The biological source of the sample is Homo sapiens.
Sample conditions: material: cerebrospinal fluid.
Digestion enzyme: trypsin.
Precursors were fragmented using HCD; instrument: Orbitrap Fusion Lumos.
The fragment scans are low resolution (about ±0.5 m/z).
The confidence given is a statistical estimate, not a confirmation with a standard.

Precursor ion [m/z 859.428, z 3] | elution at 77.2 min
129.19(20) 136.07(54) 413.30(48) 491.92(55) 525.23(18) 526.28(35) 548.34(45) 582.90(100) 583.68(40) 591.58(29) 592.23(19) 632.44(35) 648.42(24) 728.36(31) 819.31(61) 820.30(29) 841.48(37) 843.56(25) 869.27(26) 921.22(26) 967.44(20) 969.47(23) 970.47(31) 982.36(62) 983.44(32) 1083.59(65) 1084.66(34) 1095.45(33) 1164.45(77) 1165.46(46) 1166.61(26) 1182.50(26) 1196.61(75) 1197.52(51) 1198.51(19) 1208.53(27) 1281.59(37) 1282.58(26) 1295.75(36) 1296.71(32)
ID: RM[Oxidation]PCAEDYLSVVLNQLCVLHEK (likely, 80%) / RMP[Oxidation]CAEDYLSVVLNQLCVLHEK (unlikely, 20%)
These differ only in where the modification sits.
Organism: Homo sapiens
Ions assigned, taking the likeliest candidate: y3 413.30, y4 526.28, y6 728.36, y7 841.48, y8 969.47, y9 1083.59, y10 1196.61, y11 1295.75, y11++ 648.42, b7 819.31, b8 982.36, b8++ 491.92, b9 1095.45, b9++ 548.34, b10 1182.50, b10++ 591.58, b11 1281.59, b10-H2O 1164.45, b11-H2O++ 632.44, b17-H2O++ 967.44, a1 or y1-H2O 129.19, immonium Y 136.07, b7 13C 820.30, b8 13C 983.44, y9 13C 1084.66, b10-H2O 13C 1165.46, y10 13C 1197.52, b11 13C 1282.58, y11 13C 1296.71